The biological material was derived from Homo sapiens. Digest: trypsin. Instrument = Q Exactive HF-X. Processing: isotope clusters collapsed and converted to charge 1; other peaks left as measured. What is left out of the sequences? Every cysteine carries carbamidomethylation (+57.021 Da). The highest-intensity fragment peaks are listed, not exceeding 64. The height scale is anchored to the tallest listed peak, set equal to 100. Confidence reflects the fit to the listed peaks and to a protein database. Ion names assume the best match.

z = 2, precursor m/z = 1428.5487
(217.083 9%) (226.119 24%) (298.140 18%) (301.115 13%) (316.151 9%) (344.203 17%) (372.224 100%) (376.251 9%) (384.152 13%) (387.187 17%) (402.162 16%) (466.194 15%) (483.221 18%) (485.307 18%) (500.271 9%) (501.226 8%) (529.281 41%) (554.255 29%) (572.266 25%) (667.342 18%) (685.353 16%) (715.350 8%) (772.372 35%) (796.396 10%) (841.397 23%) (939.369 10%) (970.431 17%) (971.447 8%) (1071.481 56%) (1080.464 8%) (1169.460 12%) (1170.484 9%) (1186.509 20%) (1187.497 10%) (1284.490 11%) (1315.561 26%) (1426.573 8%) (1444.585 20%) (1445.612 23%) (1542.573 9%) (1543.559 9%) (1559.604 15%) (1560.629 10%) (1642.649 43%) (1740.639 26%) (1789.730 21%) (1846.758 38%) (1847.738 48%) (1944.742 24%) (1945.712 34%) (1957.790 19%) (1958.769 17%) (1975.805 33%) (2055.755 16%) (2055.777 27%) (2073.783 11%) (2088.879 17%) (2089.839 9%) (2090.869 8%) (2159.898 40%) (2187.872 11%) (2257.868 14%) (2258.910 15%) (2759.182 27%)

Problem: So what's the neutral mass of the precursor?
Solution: It comes to 2855.083 Da, via (m/z − 1.00728) × 2.

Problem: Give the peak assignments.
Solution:
344.20  y2 +YR[Label:13C(6)]
529.28  y4 +GQ
715.35  y6 +GE
772.37  y7 +G
939.37  y8 +S[Phospho]
1169.46  y10 +TE
1284.49  y11 +D
1542.57  y13 +EE
301.12  b3 +GQD
402.16  b4 +T
501.23  b5 +V
572.27  b6 +A
685.35  b7 +I
841.40  y8-H3PO4
970.43  y9-H3PO4
1071.48  y10-H3PO4
1186.51  y11-H3PO4
1315.56  y12-H3PO4
1444.59  y13-H3PO4
1559.60  y14-H3PO4
1740.64  y15-H3PO4
1944.74  y17-H3PO4
2073.78  y18-H3PO4
2257.87  y20-H3PO4
384.15  b4-H2O
483.22  b5-H2O
554.26  b6-H2O
667.34  b7-H2O
217.08  internal DT
298.14  internal DTV-H2O
316.15  internal DTV
387.19  internal DTVA

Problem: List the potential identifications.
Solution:
1) GQDTVAIEGFT[Phospho]DEEDTES[Phospho]GGEGQYR[Label:13C(6)] (very high)

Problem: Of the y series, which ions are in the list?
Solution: y2, y4, y6, y7, y8, y10, y11 and y13.

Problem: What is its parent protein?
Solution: Glutamine and serine-rich protein 1 (QSER1, Q2KHR3), residues 1331 to 1355.

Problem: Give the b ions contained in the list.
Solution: b3, b4, b5, b6 and b7.

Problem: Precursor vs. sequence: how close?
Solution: Using the theoretical m/z of 1428.5468, one obtains an error of +1.3 ppm.